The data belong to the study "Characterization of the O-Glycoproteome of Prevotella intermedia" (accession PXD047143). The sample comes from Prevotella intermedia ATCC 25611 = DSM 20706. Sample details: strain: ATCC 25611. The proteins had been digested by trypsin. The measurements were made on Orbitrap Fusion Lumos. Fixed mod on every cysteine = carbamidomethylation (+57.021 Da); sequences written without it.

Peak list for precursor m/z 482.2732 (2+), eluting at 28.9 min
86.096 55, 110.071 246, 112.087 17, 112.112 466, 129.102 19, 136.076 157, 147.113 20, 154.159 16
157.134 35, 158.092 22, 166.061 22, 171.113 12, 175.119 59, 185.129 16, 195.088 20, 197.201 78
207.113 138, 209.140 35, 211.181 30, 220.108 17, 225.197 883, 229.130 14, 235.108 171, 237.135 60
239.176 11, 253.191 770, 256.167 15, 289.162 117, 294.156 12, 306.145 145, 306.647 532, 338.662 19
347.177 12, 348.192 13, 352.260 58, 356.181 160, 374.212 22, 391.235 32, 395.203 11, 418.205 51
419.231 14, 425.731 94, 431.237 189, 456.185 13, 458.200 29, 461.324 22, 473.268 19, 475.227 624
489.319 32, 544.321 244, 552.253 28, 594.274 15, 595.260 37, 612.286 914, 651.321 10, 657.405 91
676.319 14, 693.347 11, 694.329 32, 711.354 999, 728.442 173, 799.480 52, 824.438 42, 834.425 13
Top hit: [+26.0157]-ILVHGEGGR
Assignment confidence: 85%
Calculated mass: 962.5298 Da | Backbone bonds with an ion: 7 of 8 | Order not fixed by the main ion series: none
Peak labels:
86.096 55 imm L/I, 110.071 246 imm H, 112.087 17 imm R-NH3, 112.112 466 a1, 129.102 19 none, 136.076 157 none, 147.113 20 none, 154.159 16 none
157.134 35 none, 158.092 22 y1-NH3, 166.061 22 none, 171.113 12 none, 175.119 59 y1, 185.129 16 none, 195.088 20 internal HG, 197.201 78 none
207.113 138 none, 209.140 35 internal VH-CO, 211.181 30 none, 220.108 17 none, 225.197 883 a2, 229.130 14 none, 235.108 171 none, 237.135 60 internal VH
239.176 11 none, 253.191 770 b2, 256.167 15 none, 289.162 117 y3, 294.156 12 internal VHG, 306.145 145 none, 306.647 532 y6++, 338.662 19 none
347.177 12 y7-H2O++, 348.192 13 none, 352.260 58 b3, 356.181 160 y7++, 374.212 22 none, 391.235 32 none, 395.203 11 none, 418.205 51 y4
419.231 14 none, 425.731 94 none, 431.237 189 none, 456.185 13 none, 458.200 29 y5-NH3, 461.324 22 a4, 473.268 19 p-H2O++, 475.227 624 y5
489.319 32 b4, 544.321 244 none, 552.253 28 none, 594.274 15 y6-H2O, 595.260 37 y6-NH3, 612.286 914 y6, 651.321 10 none, 657.405 91 none
676.319 14 none, 693.347 11 y7-H2O, 694.329 32 y7-NH3, 711.354 999 y7, 728.442 173 none, 799.480 52 none, 824.438 42 y8, 834.425 13 none